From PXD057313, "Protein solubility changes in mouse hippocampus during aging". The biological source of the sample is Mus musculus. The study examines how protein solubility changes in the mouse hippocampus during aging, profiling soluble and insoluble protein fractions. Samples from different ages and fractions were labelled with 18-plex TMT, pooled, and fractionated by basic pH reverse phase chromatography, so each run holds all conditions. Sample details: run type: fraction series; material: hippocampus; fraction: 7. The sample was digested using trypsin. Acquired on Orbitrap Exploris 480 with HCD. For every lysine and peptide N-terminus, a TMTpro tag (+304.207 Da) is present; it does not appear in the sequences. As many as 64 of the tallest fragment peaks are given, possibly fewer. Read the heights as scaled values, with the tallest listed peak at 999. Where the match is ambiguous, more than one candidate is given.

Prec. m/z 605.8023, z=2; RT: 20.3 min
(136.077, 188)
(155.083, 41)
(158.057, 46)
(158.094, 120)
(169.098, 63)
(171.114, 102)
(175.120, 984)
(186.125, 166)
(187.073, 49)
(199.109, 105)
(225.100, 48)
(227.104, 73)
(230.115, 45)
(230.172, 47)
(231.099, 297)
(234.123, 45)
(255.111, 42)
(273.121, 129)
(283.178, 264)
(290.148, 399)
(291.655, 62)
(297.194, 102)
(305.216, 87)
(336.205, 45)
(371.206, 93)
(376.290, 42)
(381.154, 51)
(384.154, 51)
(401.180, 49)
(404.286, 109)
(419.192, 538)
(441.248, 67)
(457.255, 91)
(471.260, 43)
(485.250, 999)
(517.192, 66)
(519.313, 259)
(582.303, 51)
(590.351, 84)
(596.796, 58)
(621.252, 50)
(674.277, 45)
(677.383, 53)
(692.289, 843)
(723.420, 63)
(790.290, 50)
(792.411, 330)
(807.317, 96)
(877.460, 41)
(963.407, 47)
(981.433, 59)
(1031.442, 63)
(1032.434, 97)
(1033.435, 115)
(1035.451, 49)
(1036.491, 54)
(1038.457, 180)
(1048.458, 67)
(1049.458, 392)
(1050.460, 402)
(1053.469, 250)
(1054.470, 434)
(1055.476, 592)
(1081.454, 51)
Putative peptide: VDASDEDR (99%)
Molecular formula: C42[13C]7H80N12[15N]2O21
Error: +8.5 ppm
Matched intensity: 42%
Backbone bonds with an ion: 7 of 7
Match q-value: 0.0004
From protein: Synaptojanin-1 (Synj1, Q8CHC4)
Position in protein: 108-115
Taxon: Mus musculus
Neutral mass: 1209.590 Da
Residues whose order the peaks leave open: none
Peaks accounted for:
(136.077, 188) "?"
(155.083, 41) "?"
(158.057, 46) "?"
(158.094, 120) "y1-NH3"
(169.098, 63) "?"
(171.114, 102) "?"
(175.120, 984) "y1"
(186.125, 166) "?"
(187.073, 49) "internal-DA"
(199.109, 105) "?"
(225.100, 48) "?"
(227.104, 73) "?"
(230.115, 45) "?"
(230.172, 47) "?"
(231.099, 297) "?"
(234.123, 45) "?"
(255.111, 42) "?"
(273.121, 129) "y2-NH3"
(283.178, 264) "?"
(290.148, 399) "y2"
(291.655, 62) "?"
(297.194, 102) "?"
(305.216, 87) "intact tag"
(336.205, 45) "?"
(371.206, 93) "?"
(376.290, 42) "a1"
(381.154, 51) "?"
(384.154, 51) "?"
(401.180, 49) "y3-H2O"
(404.286, 109) "b1"
(419.192, 538) "y3"
(441.248, 67) "?"
(457.255, 91) "?"
(471.260, 43) "?"
(485.250, 999) "?"
(517.192, 66) "y4-NH3"
(519.313, 259) "b2"
(582.303, 51) "?"
(590.351, 84) "b3"
(596.796, 58) "p-H2O^2"
(621.252, 50) "y5"
(674.277, 45) "y6-H2O"
(677.383, 53) "b4"
(692.289, 843) "y6"
(723.420, 63) "?"
(790.290, 50) "y7-NH3"
(792.411, 330) "b5"
(807.317, 96) "y7"
(877.460, 41) "?"
(963.407, 47) "?"
(981.433, 59) "?"
(1031.442, 63) "?"
(1032.434, 97) "?"
(1033.435, 115) "?"
(1035.451, 49) "?"
(1036.491, 54) "b7"
(1038.457, 180) "?"
(1048.458, 67) "?"
(1049.458, 392) "?"
(1050.460, 402) "?"
(1053.469, 250) "?"
(1054.470, 434) "?"
(1055.476, 592) "?"
(1081.454, 51) "?"